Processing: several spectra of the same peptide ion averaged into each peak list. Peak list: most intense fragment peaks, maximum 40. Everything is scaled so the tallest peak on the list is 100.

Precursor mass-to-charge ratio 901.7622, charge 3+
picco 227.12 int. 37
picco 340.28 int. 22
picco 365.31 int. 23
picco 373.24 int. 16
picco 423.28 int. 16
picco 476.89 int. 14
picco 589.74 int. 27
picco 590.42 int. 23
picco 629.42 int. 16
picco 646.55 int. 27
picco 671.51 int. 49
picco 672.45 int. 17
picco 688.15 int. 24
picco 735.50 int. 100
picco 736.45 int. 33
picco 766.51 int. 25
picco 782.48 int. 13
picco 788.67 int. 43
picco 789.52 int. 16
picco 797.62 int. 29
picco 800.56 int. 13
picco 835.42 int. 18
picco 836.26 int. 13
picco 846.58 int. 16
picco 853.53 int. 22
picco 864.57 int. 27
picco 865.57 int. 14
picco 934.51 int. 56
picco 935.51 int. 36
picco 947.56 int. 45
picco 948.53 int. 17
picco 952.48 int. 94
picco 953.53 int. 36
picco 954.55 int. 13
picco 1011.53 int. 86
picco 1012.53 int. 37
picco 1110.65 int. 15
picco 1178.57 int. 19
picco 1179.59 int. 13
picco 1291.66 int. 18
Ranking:
#1 AYHEQHSVPEITNSVFEPSSVM(+15.99)AK 90%
Modified residues: oxidation on M22; Elemental formula: C118H179N31O40S; Order not fixed by the main ion series: A1-Q5, P9-E10, T12-S14, P18-V21, M22-K24
Annotation:
y3 365.31
b8 2+ 476.89
b10 2+ 589.74
b5 629.42
b11 2+ 646.55
b12-H2O 2+ 688.15
y7 735.50
y7 13C 736.45
b6 766.51
b14-H2O 2+ 788.67
b14 2+ 797.62
b7-H2O 835.42
y8-H2O 846.58
b7 853.53
y8 864.57
y8 13C 865.57
b8-H2O 934.51
b8-H2O 13C 935.51
b8 952.48
b8 13C 953.53
y9 1011.53
y9 13C 1012.53
y10 1110.65
b10 1178.57
b10 13C 1179.59
b11 1291.66

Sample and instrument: The sample was sourced from Zea mays. Fragmentation by HCD. Fragment masses are of low resolution, good to about 0.5 m/z.